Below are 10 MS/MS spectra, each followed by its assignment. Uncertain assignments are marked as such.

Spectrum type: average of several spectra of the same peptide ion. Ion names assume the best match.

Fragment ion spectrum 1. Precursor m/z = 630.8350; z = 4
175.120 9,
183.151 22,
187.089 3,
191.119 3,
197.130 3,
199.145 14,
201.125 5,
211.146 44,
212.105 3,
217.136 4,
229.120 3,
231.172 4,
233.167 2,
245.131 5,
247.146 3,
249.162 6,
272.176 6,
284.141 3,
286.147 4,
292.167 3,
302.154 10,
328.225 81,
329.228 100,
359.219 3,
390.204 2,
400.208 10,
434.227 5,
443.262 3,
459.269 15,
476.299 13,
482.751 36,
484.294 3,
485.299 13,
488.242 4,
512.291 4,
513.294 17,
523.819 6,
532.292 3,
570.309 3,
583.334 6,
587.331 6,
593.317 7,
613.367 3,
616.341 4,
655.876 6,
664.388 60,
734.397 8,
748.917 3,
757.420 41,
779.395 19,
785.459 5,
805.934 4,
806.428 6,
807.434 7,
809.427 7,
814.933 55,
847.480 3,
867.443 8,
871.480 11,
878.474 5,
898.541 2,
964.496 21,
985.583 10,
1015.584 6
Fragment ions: 175.120 -> y1 +R | 459.269 -> y4 +GVQ | 587.331 -> y5 +Q | 734.397 -> y6 +F | 847.480 -> y7 +L | 664.388 -> y11++ | 443.262 -> y11+++ | 757.420 -> y13++ +GE | 814.933 -> y14++ +D | 871.480 -> y15++ +I | 292.167 -> b2 +YK | 593.317 -> b5 +GML | 779.395 -> b6 +W | 390.204 -> b6++ | 570.309 -> y5-NH3 | 655.876 -> y11-NH3++ | 748.917 -> y13-NH3++ | 805.934 -> y14-H2O++ | 806.428 -> y14-NH3++ | 286.147 -> int(IDG) | 302.154 -> int(GML) | 488.242 -> int(GMLW)
Candidate: YKGMLWIDGEPNRLLFQGVQR
Chance of being right: 0.99
Competing matches: none
Molecular formula: C115H178N32O30S | Bonds covered: 11 of 20 | Protein match: Zinc chaperone YjiA (yjiA, P24203)

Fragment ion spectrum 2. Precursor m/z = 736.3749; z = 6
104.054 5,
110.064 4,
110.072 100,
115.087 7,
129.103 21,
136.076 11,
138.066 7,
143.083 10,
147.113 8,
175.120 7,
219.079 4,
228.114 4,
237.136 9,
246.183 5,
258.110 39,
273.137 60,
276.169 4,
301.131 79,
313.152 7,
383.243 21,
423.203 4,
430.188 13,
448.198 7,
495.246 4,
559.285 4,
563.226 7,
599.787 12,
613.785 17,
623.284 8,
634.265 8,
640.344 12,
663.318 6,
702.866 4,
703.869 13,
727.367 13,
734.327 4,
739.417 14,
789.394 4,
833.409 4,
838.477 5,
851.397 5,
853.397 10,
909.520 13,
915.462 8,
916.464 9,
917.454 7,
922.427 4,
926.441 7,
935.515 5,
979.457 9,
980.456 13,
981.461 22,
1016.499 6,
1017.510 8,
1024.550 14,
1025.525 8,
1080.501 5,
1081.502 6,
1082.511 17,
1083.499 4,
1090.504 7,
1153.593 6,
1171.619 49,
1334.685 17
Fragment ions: 147.113 -> y1 +K | 246.183 -> y2 +V | 383.243 -> y3 +H | 640.344 -> y6 +AAD | 739.417 -> y7 +V | 838.477 -> y8 +V | 909.520 -> y9 +A | 1024.550 -> y10 +D | 1171.619 -> y11 +F | 1334.685 -> y12 +Y | 789.394 -> b23+++ | 129.103 -> y1-H2O | 1153.593 -> y11-H2O | 727.367 -> y13-H2O++ | 1082.511 -> b21-H2O++ | 258.110 -> int(AAD) | 423.203 -> int(ADHV) | 448.198 -> int(HYF) | 563.226 -> int(HYFD) | 104.054 -> M immonium | 110.072 -> H immonium | 136.076 -> Y immonium
Candidate: WHGRC(+57.02)PMAVGTGSESAIAEALLAHLGLRHYFDAVVAADHVK
Chance of being right: 0.90
Competing matches: none
Molecular formula: C196H302N58O55S2 | Bonds covered: 11 of 40

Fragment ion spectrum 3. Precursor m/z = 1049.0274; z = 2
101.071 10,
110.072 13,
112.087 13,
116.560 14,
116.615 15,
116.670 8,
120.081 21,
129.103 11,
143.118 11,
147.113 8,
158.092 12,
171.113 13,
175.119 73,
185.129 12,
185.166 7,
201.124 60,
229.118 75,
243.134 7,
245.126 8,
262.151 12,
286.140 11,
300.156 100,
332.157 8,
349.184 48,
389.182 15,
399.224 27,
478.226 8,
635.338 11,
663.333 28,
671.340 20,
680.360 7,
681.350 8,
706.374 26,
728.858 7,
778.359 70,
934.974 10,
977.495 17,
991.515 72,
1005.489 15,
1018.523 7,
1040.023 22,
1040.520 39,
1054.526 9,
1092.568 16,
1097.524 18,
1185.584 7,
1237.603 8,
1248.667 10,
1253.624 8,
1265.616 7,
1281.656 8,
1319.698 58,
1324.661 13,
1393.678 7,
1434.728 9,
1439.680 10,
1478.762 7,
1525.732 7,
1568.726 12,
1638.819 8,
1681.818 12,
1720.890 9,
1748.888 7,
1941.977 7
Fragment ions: 175.119 -> y1 +R | 262.151 -> y2 +S | 349.184 -> y3 +S | 478.226 -> y4 +E | 1092.568 -> y9 | 1248.667 -> y11 +GV | 1319.698 -> y12 +A | 1434.728 -> y13 +D | 934.974 -> y17++ | 991.515 -> y18++ +I | 229.118 -> b2 +DI | 300.156 -> b3 +A | 399.224 -> b4 +V | 663.333 -> b6 +LE(+21.98) | 778.359 -> b7 +D | 1005.489 -> b10 +AGV | 1265.616 -> b12 +PY | 1748.888 -> b16 | 158.092 -> y1-NH3 | 245.126 -> y2-NH3 | 332.157 -> y3-NH3 | 1568.726 -> y14-NH3 | 1681.818 -> y15-NH3 | 201.124 -> a2 | 635.338 -> a6 | 977.495 -> a10 | 1237.603 -> a12 | 1720.890 -> a16 | 1040.023 -> prec-H2O++ | 1040.520 -> prec-NH3++ | 143.118 -> int(AV-CO) | 171.113 -> int(AV) | 185.129 -> int(IA) | 243.134 -> int(LE) | 389.182 -> int(PYQ) | 101.071 -> Q immonium | 112.087 -> R-NH3 immonium
Candidate: DIAVLEDAGVPYQLLESSR, carrying a sodium ion in place of a proton (+21.982 Da) at an undetermined site
Chance of being right: 0.99
Competing matches: none
Protein match: D-amino acid dehydrogenase (dadA, P0A6J5)

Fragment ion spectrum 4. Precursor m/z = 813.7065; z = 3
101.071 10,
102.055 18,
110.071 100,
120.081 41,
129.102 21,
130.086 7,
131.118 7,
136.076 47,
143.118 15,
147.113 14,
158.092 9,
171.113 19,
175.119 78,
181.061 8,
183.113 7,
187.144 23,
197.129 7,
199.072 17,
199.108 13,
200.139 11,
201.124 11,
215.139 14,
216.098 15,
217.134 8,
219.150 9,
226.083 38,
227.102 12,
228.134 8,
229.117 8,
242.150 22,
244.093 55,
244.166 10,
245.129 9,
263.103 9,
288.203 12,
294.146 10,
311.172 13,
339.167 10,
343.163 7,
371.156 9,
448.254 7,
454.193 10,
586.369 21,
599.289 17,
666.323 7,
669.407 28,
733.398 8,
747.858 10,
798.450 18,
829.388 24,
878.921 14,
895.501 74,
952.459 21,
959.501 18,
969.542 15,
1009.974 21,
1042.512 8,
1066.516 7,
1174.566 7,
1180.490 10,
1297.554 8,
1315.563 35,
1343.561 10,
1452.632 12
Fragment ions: 175.119 -> y1 +R | 288.203 -> y2 +L | 586.369 -> y5 +GQI | 733.398 -> y6 +M(+15.99) | 959.501 -> y8 +PE | 244.093 -> b2 +EN | 1180.490 -> b10 | 1343.561 -> b11 +Y | 158.092 -> y1-NH3 | 669.407 -> y6-CH4SO | 798.450 -> y7-CH4SO | 895.501 -> y8-CH4SO | 226.083 -> b2-H2O | 339.167 -> b3-H2O | 102.055 -> a1 | 216.098 -> a2 | 1315.563 -> a11 | 199.108 -> int(PE-CO) | 200.139 -> int(NI-CO) | 227.102 -> int(PE) | 228.134 -> int(NI) | 242.150 -> int(QI) | 101.071 -> Q immonium | 110.071 -> H immonium | 120.081 -> F immonium | 136.076 -> Y immonium
Candidate: ENIDFVYYGGYHPEM(+15.99)GQILR plus a sodium ion in place of a proton (+21.982 Da), site not determined
Chance of being right: 0.90
Competing matches: none
Protein match: Leu/Ile/Val-binding protein (livJ, P0AD96)

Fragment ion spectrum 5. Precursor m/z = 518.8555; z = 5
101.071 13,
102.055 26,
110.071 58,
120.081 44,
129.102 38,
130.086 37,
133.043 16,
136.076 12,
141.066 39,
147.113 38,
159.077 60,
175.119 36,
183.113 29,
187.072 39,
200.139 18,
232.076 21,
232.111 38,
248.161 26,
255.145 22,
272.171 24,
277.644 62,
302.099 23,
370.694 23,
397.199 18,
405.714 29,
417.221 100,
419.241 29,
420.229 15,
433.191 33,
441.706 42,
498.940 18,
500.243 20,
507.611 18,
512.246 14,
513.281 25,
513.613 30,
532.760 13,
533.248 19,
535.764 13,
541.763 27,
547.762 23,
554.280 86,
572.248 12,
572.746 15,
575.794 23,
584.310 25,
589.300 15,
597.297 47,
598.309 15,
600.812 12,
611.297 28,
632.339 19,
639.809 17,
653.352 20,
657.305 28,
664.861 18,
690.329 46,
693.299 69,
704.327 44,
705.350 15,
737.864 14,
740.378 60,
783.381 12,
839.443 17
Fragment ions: 175.119 -> y1 +R | 417.221 -> y4 +GAN | 554.280 -> y5 +H | 277.644 -> y5++ | 653.352 -> y6 +V | 740.378 -> y7 +S | 370.694 -> y7++ | 839.443 -> y8 +V | 420.229 -> y8++ | 535.764 -> y10++ +AC(+57.02) | 187.072 -> b2 +GE | 302.099 -> b3 +D | 500.243 -> b5 +VV | 159.077 -> a2 | 102.055 -> E immonium | 110.071 -> H immonium | 120.081 -> F immonium | 133.043 -> C(cam) immonium
Candidate: GEDVVVPGLFAVGEIAC(+57.02)VSVHGANR plus a potassium ion in place of a proton (+37.956 Da), site not determined
Chance of being right: 0.90
Competing matches: none
Protein match: Succinate dehydrogenase flavoprotein subunit (sdhA, P0AC41)

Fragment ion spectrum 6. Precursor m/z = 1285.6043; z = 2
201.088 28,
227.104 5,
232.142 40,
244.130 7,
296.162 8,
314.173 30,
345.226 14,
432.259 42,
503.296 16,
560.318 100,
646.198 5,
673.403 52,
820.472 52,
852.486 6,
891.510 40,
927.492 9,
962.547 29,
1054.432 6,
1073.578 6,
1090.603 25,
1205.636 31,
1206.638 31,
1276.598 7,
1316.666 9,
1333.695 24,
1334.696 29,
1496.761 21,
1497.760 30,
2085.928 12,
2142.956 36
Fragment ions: 232.142 -> y2 +GR | 345.226 -> y3 +I | 432.259 -> y4 +S | 503.296 -> y5 +A | 560.318 -> y6 +G | 673.403 -> y7 +L | 820.472 -> y8 +F | 891.510 -> y9 +A | 962.547 -> y10 +A | 1090.603 -> y11 +Q | 1205.636 -> y12 +D | 1333.695 -> y13 +Q | 1496.761 -> y14 +Y | 201.088 -> b2 +EA | 314.173 -> b3 +L | 1073.578 -> y11-NH3 | 1316.666 -> y13-NH3 | 296.162 -> b3-H2O | 1276.598 -> prec-H2O++ | 227.104 -> int(PE) | 1206.638 -> y12 isotope | 1334.696 -> y13 isotope | 1497.760 -> y14 isotope
Candidate: EALLGCASPECYQDQAAFLGASIGR
Chance of being right: 0.99
Competing matches: none
Molecular formula: C110H172N30O37S2 | Bonds covered: 15 of 24 | Protein match: Aldose 1-epimerase (galM, P0A9C3)

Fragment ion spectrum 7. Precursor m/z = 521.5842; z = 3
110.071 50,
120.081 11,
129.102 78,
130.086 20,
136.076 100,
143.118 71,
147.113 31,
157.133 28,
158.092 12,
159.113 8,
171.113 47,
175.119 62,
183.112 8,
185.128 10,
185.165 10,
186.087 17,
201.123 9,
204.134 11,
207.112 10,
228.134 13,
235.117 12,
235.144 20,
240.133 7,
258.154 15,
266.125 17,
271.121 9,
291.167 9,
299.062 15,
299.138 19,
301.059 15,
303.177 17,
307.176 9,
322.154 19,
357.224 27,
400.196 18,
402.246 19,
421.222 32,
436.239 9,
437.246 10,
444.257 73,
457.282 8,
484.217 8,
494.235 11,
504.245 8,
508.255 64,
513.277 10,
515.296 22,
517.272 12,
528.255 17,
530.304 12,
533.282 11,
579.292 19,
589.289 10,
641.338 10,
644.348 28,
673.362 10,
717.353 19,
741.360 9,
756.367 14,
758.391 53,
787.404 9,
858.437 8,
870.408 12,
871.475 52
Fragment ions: 175.119 -> y1 +R | 322.154 -> y2 +M(+15.99) | 421.222 -> y3 +V | 508.255 -> y4 +S | 579.292 -> y5 +A | 400.196 -> b3 +YVH | 528.255 -> b4 +Q | 641.338 -> b5 +L | 756.367 -> b6 +D | 870.408 -> b7 +N | 158.092 -> y1-NH3 | 258.154 -> y2-CH4SO | 357.224 -> y3-CH4SO | 444.257 -> y4-CH4SO | 515.296 -> y5-CH4SO | 484.217 -> b8-NH3++ | 235.144 -> a2 | 494.235 -> int(HQLD) | 110.071 -> H immonium | 136.076 -> Y immonium
Candidate: YVHQLDNNASVM(+15.99)R
Chance of being right: 0.99
Competing matches: none
Molecular formula: C65H103N21O22S | Bonds covered: 10 of 12 | Protein match: Spermidine N(1)-acetyltransferase (speG, P0A951)

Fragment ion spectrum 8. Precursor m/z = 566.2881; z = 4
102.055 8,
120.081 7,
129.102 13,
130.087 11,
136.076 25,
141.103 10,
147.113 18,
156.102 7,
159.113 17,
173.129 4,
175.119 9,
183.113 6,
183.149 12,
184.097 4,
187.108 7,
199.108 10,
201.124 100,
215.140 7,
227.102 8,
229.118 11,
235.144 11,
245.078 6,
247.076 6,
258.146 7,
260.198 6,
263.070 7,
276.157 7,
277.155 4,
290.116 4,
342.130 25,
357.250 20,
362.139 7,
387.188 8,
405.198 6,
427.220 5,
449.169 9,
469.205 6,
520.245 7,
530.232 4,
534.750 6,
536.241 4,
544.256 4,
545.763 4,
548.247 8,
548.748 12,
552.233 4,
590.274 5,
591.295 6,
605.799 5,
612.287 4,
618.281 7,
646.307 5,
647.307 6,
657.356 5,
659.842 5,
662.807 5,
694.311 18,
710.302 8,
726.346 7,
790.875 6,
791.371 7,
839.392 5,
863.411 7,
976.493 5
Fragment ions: 147.113 -> y1 +K | 260.198 -> y2 +I | 357.250 -> y3 +P | 863.411 -> y8 | 976.493 -> y9 +I | 229.118 -> b2 +DL | 129.102 -> y1-H2O | 130.087 -> y1-NH3 | 552.233 -> b5-H2O | 201.124 -> a2 | 342.130 -> int(PED) | 618.281 -> int(PEDIY) | 102.055 -> E immonium | 136.076 -> Y immonium
Candidate: DLPEDIYVVIEIPANADPIK with a potassium ion in place of a proton (+37.956 Da) (unlocalised)
Chance of being right: 0.90
Competing matches: none
Protein match: Inorganic pyrophosphatase (ppa, P0A7A9)

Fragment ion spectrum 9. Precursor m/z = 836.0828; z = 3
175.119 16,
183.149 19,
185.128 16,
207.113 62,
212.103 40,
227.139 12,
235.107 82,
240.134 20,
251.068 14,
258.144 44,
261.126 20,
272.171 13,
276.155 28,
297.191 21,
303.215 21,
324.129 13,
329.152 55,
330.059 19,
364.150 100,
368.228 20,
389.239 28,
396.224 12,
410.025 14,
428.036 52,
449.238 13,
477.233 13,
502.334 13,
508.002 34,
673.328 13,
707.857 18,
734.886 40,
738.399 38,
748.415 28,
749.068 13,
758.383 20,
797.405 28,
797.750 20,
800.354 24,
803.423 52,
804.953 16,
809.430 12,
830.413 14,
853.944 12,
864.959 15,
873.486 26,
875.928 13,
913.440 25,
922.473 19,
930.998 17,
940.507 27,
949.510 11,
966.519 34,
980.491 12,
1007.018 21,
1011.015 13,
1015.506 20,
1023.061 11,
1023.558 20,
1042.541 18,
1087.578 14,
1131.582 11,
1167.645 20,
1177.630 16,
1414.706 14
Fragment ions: 276.155 -> y2 +EK | 389.239 -> y3 +I | 797.405 -> y15++ | 853.944 -> y16++ +L | 922.473 -> y17++ +H | 1015.506 -> y19++ +AD | 235.107 -> b2 +YA | 364.150 -> b3 +E | 477.233 -> b4 +I | 800.354 -> b7 +ADH | 913.440 -> b8 +L | 258.144 -> y2-H2O | 1167.645 -> y11-H3PO4 | 748.415 -> y15-H3PO4++ | 804.953 -> y16-H3PO4++ | 873.486 -> y17-H3PO4++ | 930.998 -> y18-H3PO4++ | 966.519 -> y19-H3PO4++ | 1023.061 -> y20-H3PO4++ | 1087.578 -> y21-H3PO4++ | 1131.582 -> b22-H3PO4++ | 207.113 -> a2 | 449.238 -> a4 | 803.423 -> prec-H3PO4+++ | 830.413 -> prec-NH3+++ | 185.128 -> int(IA) | 324.129 -> int(ADH) | 329.152 -> int(GDR) | 1023.558 -> y20-H3PO4++ isotope
Candidate: YAEIADHLGLSAPGDRT(+79.97)AAKIEK
Chance of being right: 0.80
Competing matches: YAEIADHLGLS(+79.97)APGDRTAAKIEK (0.15)
Too few site-determining ions to place the modification firmly.
Protein match: Bifunctional aldehyde-alcohol dehydrogenase AdhE (adhE, P0A9Q7)

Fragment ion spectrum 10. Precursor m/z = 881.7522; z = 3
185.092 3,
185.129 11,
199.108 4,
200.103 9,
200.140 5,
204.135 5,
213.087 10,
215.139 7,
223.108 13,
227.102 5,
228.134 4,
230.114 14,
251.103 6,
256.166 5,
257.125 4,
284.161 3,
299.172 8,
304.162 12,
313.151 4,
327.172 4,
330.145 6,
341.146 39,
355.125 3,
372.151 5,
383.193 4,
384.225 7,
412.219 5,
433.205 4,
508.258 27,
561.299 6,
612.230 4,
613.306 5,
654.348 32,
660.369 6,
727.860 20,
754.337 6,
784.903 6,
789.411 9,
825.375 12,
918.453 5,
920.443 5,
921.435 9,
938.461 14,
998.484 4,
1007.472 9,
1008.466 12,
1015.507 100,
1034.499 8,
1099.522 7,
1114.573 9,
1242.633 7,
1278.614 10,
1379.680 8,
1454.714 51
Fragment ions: 304.162 -> y2 +ER | 433.205 -> y3 +E | 561.299 -> y4 +K | 660.369 -> y5 +V | 789.411 -> y6 +E | 918.453 -> y7 +E | 1015.507 -> y8 +P | 508.258 -> y8++ | 1114.573 -> y9 +V | 1242.633 -> y10 +Q | 1454.714 -> y12 +PD | 727.860 -> y12++ | 1034.499 -> y19++ | 251.103 -> b2 +YS | 998.484 -> y8-NH3 | 613.306 -> y10-NH3++ | 330.145 -> b3-H2O | 223.108 -> a2 | 185.092 -> int(SP) | 185.129 -> int(AL) | 199.108 -> int(PE-CO) | 200.140 -> int(QV-CO) | 213.087 -> int(PD) | 227.102 -> int(PE) | 228.134 -> int(QV) | 284.161 -> int(SPV) | 341.146 -> int(PDQ) | 383.193 -> int(PVEG)
Candidate: YSPVEGADAN(+0.98)ALPDQVPEEVKEER
Chance of being right: 0.99
Competing matches: none
Molecular formula: C113H175N29O44 | Bonds covered: 12 of 23 | Protein match: Ribosomal protein uS12 methylthiotransferase RimO (rimO, P0AEI4)

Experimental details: Sample species: Escherichia coli. The fragments were produced by HCD.